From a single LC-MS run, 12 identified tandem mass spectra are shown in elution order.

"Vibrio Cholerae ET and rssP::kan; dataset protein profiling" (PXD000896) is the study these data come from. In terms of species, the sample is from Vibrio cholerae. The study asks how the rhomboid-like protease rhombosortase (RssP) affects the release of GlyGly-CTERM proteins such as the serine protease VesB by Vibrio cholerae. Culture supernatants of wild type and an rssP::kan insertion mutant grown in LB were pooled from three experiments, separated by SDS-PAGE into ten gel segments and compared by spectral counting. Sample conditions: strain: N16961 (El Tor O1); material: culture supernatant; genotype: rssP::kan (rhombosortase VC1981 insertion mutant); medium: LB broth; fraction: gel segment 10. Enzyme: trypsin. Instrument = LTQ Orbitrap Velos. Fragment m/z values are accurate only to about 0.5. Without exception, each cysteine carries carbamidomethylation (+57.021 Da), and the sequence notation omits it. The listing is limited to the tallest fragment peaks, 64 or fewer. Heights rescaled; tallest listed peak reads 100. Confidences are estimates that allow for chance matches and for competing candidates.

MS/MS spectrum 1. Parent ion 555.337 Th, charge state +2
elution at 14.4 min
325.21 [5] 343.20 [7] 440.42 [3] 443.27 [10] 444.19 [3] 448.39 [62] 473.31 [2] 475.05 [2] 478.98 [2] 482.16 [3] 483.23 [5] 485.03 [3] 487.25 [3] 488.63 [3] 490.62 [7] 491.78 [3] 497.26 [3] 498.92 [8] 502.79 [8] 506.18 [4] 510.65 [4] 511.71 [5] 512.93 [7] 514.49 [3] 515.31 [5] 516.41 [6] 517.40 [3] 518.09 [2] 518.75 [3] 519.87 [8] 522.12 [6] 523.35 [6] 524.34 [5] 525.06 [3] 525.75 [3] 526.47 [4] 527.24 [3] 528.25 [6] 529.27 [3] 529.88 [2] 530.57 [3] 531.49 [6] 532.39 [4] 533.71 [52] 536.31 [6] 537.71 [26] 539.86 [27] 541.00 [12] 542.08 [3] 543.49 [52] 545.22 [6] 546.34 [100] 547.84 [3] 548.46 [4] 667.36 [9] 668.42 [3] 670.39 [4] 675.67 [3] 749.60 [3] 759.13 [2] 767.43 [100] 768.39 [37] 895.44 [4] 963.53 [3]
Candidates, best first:
#1 LTKPGAVPQAK (99%)
Cleavages seen: 7 of 10
Order not shown by the fragments: A6-V7, P8-A10
What each peak is: y4 (443.27), y7 (670.39), y8 (767.43), y9 (895.44), y9²⁺ (448.39), y10²⁺ (498.92), b3 (343.20), b4 (440.42), b5 (497.26), b7 (667.36), b10 (963.53), b3-H2O (325.21), precursor-H2O²⁺ (546.34), y4 isotope (444.19), b7 isotope (668.42), y8 isotope (768.39)

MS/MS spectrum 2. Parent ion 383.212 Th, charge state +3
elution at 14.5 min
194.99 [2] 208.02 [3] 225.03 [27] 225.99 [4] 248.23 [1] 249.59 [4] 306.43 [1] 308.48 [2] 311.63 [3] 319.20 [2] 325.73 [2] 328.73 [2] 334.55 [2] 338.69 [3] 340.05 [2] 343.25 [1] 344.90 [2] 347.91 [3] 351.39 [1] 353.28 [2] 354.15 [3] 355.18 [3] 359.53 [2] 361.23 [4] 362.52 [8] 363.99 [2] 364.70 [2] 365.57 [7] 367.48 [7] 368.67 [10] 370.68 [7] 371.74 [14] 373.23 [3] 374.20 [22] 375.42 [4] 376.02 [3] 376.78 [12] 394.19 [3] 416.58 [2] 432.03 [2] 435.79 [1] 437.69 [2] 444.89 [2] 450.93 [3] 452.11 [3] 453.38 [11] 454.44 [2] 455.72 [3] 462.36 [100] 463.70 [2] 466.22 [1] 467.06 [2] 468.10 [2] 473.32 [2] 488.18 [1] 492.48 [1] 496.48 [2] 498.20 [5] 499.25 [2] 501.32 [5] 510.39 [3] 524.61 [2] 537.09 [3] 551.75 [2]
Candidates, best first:
#1 SHPNTLHITK (99%)
Cleavages seen: 4 of 9
Order not shown by the fragments: S1-H2, P3-T5, I8-K10
What each peak is: y3 (361.23), y4 (498.20), y8²⁺ (462.36), b2 (225.03), b5 (537.09), y8-H2O²⁺ (453.38), y4 isotope (499.25)

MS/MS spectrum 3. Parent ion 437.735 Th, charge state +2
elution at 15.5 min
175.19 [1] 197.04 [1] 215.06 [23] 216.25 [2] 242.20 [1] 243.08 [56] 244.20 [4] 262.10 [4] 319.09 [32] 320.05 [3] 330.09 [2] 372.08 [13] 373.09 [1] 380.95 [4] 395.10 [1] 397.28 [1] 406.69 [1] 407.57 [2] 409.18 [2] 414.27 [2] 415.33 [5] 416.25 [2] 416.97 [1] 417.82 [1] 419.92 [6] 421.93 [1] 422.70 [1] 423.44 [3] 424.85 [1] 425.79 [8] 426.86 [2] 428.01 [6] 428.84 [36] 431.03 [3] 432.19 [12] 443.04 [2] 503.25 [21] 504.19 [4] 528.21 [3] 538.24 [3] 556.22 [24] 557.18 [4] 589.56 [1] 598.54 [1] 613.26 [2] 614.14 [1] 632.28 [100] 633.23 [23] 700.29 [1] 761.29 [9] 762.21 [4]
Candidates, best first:
#1 IEEALGSR (99%)
Cleavages seen: 6 of 7
Species: Vibrio cholerae
Order not shown by the fragments: S7-R8
What each peak is: y2 (262.10), y3 (319.09), y4 (432.19), y5 (503.25), y6 (632.28), y7 (761.29), b2 (243.08), b3 (372.08), b5 (556.22), b6 (613.26), y4-H2O (414.27), b5-H2O (538.24), a2 (215.06), a5 (528.21), precursor-H2O²⁺ (428.84), b3 isotope (373.09), y5 isotope (504.19), b5 isotope (557.18), y6 isotope (633.23), y7 isotope (762.21)

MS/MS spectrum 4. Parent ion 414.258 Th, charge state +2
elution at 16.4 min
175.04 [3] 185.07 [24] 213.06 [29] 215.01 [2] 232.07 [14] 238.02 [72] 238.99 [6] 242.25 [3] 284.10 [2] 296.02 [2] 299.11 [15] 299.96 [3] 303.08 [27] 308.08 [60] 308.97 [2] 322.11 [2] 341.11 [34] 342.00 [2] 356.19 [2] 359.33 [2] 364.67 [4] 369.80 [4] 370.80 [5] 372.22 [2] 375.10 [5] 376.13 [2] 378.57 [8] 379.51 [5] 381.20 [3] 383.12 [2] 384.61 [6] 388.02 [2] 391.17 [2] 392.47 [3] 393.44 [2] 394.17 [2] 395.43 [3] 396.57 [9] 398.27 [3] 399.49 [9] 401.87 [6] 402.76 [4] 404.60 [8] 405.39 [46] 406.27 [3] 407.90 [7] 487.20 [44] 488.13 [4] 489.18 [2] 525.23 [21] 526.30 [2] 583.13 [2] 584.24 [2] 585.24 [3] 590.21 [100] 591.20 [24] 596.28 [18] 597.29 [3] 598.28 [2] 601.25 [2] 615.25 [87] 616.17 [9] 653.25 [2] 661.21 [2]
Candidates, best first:
#1 VIQAIAGR (98%)
Cleavages seen: 5 of 7
Order not shown by the fragments: V1-I2, A4-I5
What each peak is: y1 (175.04), y2 (232.07), y3 (303.08), y5 (487.20), y6 (615.25), y6²⁺ (308.08), b2 (213.06), b3 (341.11), b5 (525.23), b6 (596.28), b7 (653.25), y2-NH3 (215.01), b4-H2O (394.17), a2 (185.07), precursor-H2O²⁺ (405.39), y5 isotope (488.13), b5 isotope (526.30), y6 isotope (616.17)

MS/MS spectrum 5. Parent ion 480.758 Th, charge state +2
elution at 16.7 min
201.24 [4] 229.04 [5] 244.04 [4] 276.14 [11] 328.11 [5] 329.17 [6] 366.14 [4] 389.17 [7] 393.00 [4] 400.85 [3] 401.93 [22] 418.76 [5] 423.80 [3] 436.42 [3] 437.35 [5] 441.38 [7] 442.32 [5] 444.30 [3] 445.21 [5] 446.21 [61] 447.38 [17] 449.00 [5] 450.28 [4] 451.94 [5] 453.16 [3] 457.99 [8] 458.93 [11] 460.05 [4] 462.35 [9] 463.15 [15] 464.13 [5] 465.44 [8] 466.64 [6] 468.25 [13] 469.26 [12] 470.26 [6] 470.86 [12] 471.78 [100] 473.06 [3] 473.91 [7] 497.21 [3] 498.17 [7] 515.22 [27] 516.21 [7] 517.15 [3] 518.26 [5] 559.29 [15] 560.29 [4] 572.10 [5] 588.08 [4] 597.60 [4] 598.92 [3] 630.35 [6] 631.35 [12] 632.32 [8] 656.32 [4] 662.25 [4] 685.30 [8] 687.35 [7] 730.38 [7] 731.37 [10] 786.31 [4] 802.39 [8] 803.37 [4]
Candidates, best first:
#1 ASDQIGLTR (99%)
Cleavages seen: 7 of 8
Order not shown by the fragments: A1-S2
What each peak is: y2 (276.14), y3 (389.17), y4 (446.21), y5 (559.29), y6 (687.35), y7 (802.39), b5 (515.22), b7 (685.30), b8 (786.31), b5-H2O (497.21), b5-NH3 (498.17), y7²⁺ or b4 (401.93), precursor-H2O²⁺ (471.78), y4 isotope (447.38), b5 isotope (516.21), y5 isotope (560.29), y7 isotope (803.37)

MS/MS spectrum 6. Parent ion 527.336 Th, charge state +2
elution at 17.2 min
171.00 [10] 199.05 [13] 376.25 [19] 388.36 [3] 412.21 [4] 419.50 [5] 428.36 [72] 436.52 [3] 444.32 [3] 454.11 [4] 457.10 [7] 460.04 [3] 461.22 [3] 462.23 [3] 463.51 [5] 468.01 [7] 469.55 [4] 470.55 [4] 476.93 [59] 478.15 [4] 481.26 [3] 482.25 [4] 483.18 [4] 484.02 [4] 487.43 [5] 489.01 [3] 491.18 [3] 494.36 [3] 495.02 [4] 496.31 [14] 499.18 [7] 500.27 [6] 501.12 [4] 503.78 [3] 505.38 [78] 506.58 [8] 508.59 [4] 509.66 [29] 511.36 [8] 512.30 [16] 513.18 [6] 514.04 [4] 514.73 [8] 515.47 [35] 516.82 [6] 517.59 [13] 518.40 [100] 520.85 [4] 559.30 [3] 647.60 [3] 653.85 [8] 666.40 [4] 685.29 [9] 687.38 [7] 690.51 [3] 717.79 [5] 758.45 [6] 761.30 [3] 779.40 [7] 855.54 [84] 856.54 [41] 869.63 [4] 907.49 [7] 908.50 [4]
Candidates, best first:
#1 TPPASVLLKK (99%)
Cleavages seen: 8 of 9
Species: Vibrio cholerae
Order not shown by the fragments: V6-L7
What each peak is: y3 (388.36), y6 (687.38), y7 (758.45), y8 (855.54), y8²⁺ (428.36), y9²⁺ (476.93), b2 (199.05), b5 (454.11), b7 (666.40), b8 (779.40), b9 (907.49), a2 (171.00), precursor-H2O²⁺ (518.40), y8 isotope (856.54), b9 isotope (908.50)

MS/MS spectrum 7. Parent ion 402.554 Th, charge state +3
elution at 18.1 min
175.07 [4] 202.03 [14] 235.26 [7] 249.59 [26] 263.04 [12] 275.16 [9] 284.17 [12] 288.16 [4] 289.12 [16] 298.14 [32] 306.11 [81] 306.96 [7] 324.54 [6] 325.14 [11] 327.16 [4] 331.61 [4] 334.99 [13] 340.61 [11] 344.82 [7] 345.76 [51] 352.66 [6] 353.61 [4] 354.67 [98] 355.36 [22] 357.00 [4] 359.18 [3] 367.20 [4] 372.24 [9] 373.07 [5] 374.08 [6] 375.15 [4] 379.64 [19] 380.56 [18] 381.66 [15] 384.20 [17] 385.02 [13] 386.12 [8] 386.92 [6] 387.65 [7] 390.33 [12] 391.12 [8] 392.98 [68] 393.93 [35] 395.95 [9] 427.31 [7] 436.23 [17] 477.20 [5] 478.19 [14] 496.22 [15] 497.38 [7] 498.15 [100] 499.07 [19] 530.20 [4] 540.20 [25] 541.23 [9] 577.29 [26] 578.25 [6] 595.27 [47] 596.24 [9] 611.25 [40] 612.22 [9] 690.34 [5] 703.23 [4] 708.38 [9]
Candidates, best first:
#1 ERPIVLYCR (99%)
Cleavages seen: 5 of 8
Order not shown by the fragments: E1-I4
What each peak is: y1 (175.07), y2 (334.99), y3 (498.15), y3²⁺ (249.59), y4 (611.25), y4²⁺ (306.11), b4 (496.22), b5 (595.27), b5²⁺ (298.14), b6 (708.38), b6²⁺ (354.67), b7²⁺ (436.23), b4-H2O (478.19), b5-H2O (577.29), b5-H2O²⁺ (289.12), b6-H2O (690.34), b6-H2O²⁺ (345.76), b4 isotope (497.38), y3 isotope (499.07), b5 isotope (596.24), y4 isotope (612.22)

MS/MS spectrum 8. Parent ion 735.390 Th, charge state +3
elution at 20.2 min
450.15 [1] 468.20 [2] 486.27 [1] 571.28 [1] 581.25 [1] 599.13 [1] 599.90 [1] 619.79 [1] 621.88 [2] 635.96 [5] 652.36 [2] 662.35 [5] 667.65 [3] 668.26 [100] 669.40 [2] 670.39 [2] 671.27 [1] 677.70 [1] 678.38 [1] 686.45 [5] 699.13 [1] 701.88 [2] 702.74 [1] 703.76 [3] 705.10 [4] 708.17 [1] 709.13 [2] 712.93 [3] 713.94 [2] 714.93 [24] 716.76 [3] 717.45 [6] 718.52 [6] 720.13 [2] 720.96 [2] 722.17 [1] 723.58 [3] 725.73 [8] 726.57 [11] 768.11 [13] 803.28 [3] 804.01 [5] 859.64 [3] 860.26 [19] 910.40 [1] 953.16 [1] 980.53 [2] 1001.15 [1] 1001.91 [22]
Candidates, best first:
#1 TTPSVIAYTDGETLVGQPAKR (90%)
Cleavages seen: 4 of 20
Species: Vibrio cholerae
Order not shown by the fragments: P3-V5, I6-A7, T9-R21
What each peak is: y13²⁺ (686.45), y14²⁺ (768.11), y16²⁺ (860.26), y19²⁺ (1001.91), y19³⁺ (668.26)

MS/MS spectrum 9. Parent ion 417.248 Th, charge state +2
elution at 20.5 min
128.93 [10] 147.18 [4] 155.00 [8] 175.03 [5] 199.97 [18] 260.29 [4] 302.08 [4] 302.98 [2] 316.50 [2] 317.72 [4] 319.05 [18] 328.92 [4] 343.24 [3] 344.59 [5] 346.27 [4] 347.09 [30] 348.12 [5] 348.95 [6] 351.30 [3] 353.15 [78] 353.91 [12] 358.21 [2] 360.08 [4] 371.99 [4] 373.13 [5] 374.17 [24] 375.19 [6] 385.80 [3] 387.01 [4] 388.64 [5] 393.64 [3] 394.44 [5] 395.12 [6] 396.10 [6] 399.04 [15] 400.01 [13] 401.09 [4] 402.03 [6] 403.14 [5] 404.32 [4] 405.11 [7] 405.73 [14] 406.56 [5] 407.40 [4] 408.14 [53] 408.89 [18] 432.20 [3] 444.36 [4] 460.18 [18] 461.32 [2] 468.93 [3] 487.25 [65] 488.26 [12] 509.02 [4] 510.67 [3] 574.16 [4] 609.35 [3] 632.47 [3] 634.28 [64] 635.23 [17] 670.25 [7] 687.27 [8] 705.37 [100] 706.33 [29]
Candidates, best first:
#1 GAAFLNIK (99%)
Cleavages seen: 6 of 7
Species: Vibrio cholerae
Order not shown by the fragments: G1-A2
What each peak is: y1 (147.18), y3 (374.17), y4 (487.25), y5 (634.28), y6 (705.37), y6²⁺ (353.15), b2 (128.93), b3 (199.97), b4 (347.09), b5 (460.18), b6 (574.16), b7 (687.27), b7-NH3 (670.25), a5 (432.20), precursor-H2O²⁺ (408.14), y3 isotope (375.19), b5 isotope (461.32), y4 isotope (488.26), y5 isotope (635.23), y6 isotope (706.33)

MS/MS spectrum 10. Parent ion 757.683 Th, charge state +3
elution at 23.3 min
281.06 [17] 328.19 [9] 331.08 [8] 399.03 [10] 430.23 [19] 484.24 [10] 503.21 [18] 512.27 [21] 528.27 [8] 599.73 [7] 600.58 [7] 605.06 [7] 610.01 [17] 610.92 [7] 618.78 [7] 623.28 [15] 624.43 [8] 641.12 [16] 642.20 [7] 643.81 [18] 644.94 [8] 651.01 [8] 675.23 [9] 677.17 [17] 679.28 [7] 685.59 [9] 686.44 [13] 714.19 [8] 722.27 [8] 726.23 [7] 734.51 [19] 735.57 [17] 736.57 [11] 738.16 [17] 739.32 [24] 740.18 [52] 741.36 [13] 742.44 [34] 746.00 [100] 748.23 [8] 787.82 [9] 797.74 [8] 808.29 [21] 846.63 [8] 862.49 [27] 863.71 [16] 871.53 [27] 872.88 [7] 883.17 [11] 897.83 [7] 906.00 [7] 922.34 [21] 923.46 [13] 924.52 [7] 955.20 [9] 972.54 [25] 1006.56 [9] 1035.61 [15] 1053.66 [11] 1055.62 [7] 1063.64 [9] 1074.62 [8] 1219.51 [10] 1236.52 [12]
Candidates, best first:
#1 EGDDIEELATYINGQTDM(ox)IK (90%)
Cleavages seen: 9 of 19
Species: Vibrio cholerae
Order not shown by the fragments: E1-I5, L8-A9, G14-Q15, T16-M18, I19-K20
What each peak is: y5 (623.28), y7 (808.29), y8 (922.34), y9 (1035.61), y10²⁺ (599.73), y13²⁺ (742.44), y15²⁺ (871.53), b9 (972.54), b11 (1236.52), b11²⁺ (618.78), b12²⁺ (675.23), b18²⁺ (1006.56), b4-H2O (399.03), b5-H2O (512.27), b10-H2O²⁺ (528.27), b11-H2O²⁺ (610.01), y5 isotope (624.43), y8 isotope (923.46)

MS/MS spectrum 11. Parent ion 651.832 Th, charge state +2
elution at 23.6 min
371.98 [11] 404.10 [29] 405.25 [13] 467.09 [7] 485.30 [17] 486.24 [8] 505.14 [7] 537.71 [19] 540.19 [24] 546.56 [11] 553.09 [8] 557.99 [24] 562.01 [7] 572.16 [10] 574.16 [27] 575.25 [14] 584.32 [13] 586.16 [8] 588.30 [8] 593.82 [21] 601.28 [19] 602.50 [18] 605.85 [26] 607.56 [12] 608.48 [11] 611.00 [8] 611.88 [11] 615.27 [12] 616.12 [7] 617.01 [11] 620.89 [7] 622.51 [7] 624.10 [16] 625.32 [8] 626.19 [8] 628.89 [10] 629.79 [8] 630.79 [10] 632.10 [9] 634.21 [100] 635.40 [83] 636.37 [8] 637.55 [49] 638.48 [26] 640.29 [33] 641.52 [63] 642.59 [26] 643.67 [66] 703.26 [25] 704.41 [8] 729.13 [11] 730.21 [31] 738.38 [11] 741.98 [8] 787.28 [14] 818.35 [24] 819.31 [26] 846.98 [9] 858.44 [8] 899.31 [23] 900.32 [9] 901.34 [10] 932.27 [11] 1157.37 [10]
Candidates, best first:
#1 (pyro)-QIFLDEGIDAAK (98%)
Cleavages seen: 5 of 11
Species: Vibrio cholerae
Order not shown by the fragments: Q1-F3, G7-I8, D9-K12
What each peak is: y4 (404.10), y6 (574.16), y7 (703.26), y8 (818.35), b3 (371.98), b4 (485.30), b8 (899.31), b4-H2O (467.09), a5 (572.16), precursor-NH3²⁺ (643.67), y7 isotope (704.41), b8 isotope (900.32)

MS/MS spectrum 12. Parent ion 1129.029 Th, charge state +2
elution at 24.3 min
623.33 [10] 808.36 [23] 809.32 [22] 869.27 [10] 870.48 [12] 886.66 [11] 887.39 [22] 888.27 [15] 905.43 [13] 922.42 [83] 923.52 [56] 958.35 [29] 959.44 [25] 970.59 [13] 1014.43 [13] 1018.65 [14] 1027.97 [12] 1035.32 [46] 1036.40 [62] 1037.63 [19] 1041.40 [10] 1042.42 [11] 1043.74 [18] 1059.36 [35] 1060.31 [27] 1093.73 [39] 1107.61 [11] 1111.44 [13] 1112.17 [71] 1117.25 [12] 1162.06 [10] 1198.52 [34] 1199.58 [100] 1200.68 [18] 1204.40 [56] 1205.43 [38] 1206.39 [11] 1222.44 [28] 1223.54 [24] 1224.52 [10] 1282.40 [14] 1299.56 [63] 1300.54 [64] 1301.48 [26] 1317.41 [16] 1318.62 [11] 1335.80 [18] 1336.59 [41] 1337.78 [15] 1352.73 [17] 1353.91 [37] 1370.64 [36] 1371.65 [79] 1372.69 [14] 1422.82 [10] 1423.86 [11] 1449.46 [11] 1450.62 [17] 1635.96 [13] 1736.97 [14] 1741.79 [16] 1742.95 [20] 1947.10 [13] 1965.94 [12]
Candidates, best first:
#1 DGDDIEELATYINGQTDLFK (90%)
Cleavages seen: 8 of 19
Species: Vibrio cholerae
Order not shown by the fragments: D1-I5, E6-L8, G14-Q15, T16-K20
What each peak is: y5 (623.33), y7 (808.36), y8 (922.42), y9 (1035.32), y10 (1198.52), y11 (1299.56), y12 (1370.64), y15 (1741.79), b8 (887.39), b9 (958.35), b10 (1059.36), b11 (1222.44), b13 (1449.46), y8-NH3 (905.43), b8-H2O (869.27), b10-H2O (1041.40), b11-H2O (1204.40), b8 isotope (888.27), y8 isotope (923.52), b10 isotope (1060.31), b11-H2O isotope (1205.43), b11 isotope (1223.54), y11 isotope (1300.54), y15 isotope (1742.95)